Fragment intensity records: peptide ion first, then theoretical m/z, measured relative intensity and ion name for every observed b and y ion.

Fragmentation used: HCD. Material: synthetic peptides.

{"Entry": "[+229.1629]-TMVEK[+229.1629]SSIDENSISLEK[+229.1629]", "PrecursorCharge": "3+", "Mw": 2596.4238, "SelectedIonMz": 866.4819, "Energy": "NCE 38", "mz_values": [1449.802, 1263.663, 1148.636, 1047.627, 1019.593, 905.551, 846.948, 818.518, 789.926, 725.405, 705.434, 690.369, 618.402, 611.349, 567.833, 561.327, 524.317, 505.318, 462.258, 376.276, 331.218], "intensity_values": [40, 70, 110, 100, 110, 130, 180, 120, 110, 430, 600, 440, 270, 220, 130, 420, 130, 420, 640, 1000, 640], "label": ["b9", "y9", "y8", "b5", "y7", "y6", "b11++", "y5", "b10++", "b9++", "y4", "b4", "y3", "b7++", "b6++", "b3", "b5++", "y2", "b2", "y1", "b1"]}

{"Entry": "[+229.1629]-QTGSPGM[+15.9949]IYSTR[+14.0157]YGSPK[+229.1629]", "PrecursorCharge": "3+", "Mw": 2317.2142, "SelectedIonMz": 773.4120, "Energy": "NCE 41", "mz_values": [1942.953, 1301.705, 1017.524, 904.440, 780.445, 757.404, 707.898, 651.356, 617.382, 603.330, 569.825, 560.361, 526.309, 516.298, 475.785, 473.328, 459.276, 376.276, 358.229, 237.168], "intensity_values": [50, 60, 60, 80, 470, 280, 120, 70, 530, 770, 60, 180, 190, 270, 270, 1000, 230, 200, 780, 40], "label": ["b16", "y9", "b8", "b7", "y5", "b6", "y10++", "y9++", "y4", "b4", "y8++", "y3", "y7++", "b3", "y6++", "y2", "b2", "y1", "b1", "y2++"]}

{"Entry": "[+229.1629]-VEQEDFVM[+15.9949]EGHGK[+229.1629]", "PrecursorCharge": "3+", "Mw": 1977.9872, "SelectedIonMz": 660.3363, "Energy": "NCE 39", "mz_values": [1076.546, 977.478, 903.456, 830.409, 756.420, 715.382, 627.378, 586.340, 575.300, 570.356, 501.766, 458.281, 452.231, 433.297, 378.714, 376.276, 329.239, 314.192, 285.682], "intensity_values": [110, 320, 30, 780, 140, 100, 280, 170, 10, 240, 20, 190, 60, 1000, 60, 180, 170, 160, 380], "label": ["b7", "b6", "y6", "b5", "y5", "b4", "y4", "b3", "y8++", "y3", "y7++", "b2", "y6++", "y2", "y5++", "y1", "b1", "y4++", "y3++"]}

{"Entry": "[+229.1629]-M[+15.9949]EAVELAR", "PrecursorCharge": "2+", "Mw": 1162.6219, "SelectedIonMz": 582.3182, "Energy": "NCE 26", "mz_values": [989.518, 918.480, 805.396, 787.431, 676.354, 658.388, 577.285, 506.248, 488.283, 377.206, 359.240, 246.156, 175.119], "intensity_values": [450, 270, 1000, 270, 200, 420, 110, 250, 60, 150, 880, 60, 900], "label": ["b7", "b6", "b5", "y7", "b4", "y6", "b3", "b2", "y4", "b1", "y3", "y2", "y1"]}

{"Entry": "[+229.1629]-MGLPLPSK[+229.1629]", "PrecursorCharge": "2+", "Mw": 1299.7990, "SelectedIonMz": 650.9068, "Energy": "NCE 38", "mz_values": [940.603, 925.538, 883.581, 770.497, 741.453, 673.445, 628.369, 560.361, 531.316, 463.308, 418.232, 376.276, 361.211], "intensity_values": [60, 10, 20, 460, 160, 60, 60, 1000, 770, 60, 740, 280, 350], "label": ["y7", "b7", "y6", "y5", "b5", "y4", "b4", "y3", "b3", "y2", "b2", "y1", "b1"]}

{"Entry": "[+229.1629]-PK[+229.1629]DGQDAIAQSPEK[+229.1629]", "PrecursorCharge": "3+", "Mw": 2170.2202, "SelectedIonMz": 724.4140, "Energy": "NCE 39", "mz_values": [1283.736, 1170.652, 1099.615, 1072.620, 1001.583, 984.588, 888.499, 817.462, 799.508, 785.435, 741.919, 689.403, 684.481, 677.890, 642.372, 602.371, 585.830, 550.311, 505.318, 492.798, 428.768, 400.258, 376.276, 345.205, 342.744, 301.689], "intensity_values": [10, 40, 60, 30, 30, 10, 140, 80, 50, 20, 60, 300, 10, 160, 270, 530, 580, 1000, 110, 60, 20, 420, 310, 20, 30, 130], "label": ["b8", "b7", "b6", "y8", "y7", "b5", "y6", "y5", "b3", "b11++", "b10++", "y4", "b2", "b9++", "b8++", "y3", "b7++", "b6++", "y2", "b5++", "b4++", "b3++", "y1", "y4++", "b2++", "y3++"]}

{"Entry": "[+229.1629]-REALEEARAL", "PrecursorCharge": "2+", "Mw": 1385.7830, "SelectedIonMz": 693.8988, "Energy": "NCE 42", "mz_values": [1028.557, 1001.526, 957.520, 872.484, 828.478, 801.446, 699.435, 688.362, 628.351, 592.833, 586.351, 559.320, 515.314, 514.782, 479.264, 430.277, 414.742, 386.271, 359.240, 203.139, 132.102], "intensity_values": [110, 190, 240, 170, 220, 70, 60, 90, 100, 300, 60, 250, 100, 170, 430, 1000, 260, 310, 80, 230, 230], "label": ["b7", "y9", "b6", "y8", "b5", "y7", "b4", "y6", "b9++", "b8++", "b3", "y5", "b2", "b7++", "b6++", "y4", "b5++", "b1", "y3", "y2", "y1"]}